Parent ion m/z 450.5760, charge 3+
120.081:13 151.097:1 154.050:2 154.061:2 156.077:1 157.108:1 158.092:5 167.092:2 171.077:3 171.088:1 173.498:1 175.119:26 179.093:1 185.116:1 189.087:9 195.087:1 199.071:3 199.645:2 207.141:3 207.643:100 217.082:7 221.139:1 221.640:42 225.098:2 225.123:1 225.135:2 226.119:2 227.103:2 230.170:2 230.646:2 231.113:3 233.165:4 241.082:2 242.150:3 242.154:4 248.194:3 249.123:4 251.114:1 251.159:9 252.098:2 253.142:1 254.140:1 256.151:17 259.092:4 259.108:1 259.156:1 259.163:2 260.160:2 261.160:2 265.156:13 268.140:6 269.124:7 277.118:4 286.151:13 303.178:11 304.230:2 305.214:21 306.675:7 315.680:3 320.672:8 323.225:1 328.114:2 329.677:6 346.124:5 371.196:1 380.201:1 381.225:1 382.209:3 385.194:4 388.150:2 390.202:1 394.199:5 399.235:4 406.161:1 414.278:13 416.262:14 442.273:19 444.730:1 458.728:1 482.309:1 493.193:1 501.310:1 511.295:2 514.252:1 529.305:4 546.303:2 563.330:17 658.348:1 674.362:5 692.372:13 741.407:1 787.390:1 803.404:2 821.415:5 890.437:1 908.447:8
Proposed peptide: (tmtpro)-HSEEFLQR
Reliability: 99%
Could also be: nothing close
PTMs: a TMTpro tag on the N-terminus
Formula: C53[13C]7H93N15[15N]2O18
Mass error: +0.1 ppm
Share of listed intensity explained: 64%
Cleavages seen: 7 of 7
Precursor neutral mass: 1348.706 Da
Peak assignments:
120.081 → imm. F
157.108 → y1-H2O
158.092 → y1-NH3
175.119 → y1
189.087 → SE-CO internal
199.071 → SE-H2O internal
217.082 → SE internal
221.640 → b1++
233.165 → FL-CO internal
241.082 → EE-H2O internal
242.150 → LQ internal
249.123 → EF-CO internal
256.151 → b2-H2O++
259.092 → EE internal
259.108 → EF-H2O internal
261.160 → FL internal
265.156 → b2++
277.118 → EF internal
286.151 → y2-NH3
303.178 → y2
305.214 → intact tag
320.672 → b3-H2O++
328.114 → SEE-H2O internal
329.677 → b3++
346.124 → SEE internal
385.194 → b4-H2O++
388.150 → EEF-H2O internal
390.202 → EFL internal
394.199 → b4++
399.235 → y3-NH3
406.161 → EEF internal
414.278 → a1
416.262 → y3
442.273 → b1
458.728 → b5-H2O++
493.193 → SEEF internal
501.310 → a2
511.295 → b2-H2O
529.305 → b2
546.303 → y4-NH3
563.330 → y4
658.348 → b3
674.362 → y5-H2O
692.372 → y5
787.390 → b4
803.404 → y6-H2O
821.415 → y6
890.437 → y7-H2O
908.447 → y7

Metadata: Material from Rattus norvegicus was analysed. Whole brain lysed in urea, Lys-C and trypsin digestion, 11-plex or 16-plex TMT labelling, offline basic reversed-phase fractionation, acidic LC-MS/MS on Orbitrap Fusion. Sample details: material: whole brain. Protein digestion was performed with trypsin. These are HCD spectra acquired on Orbitrap Fusion.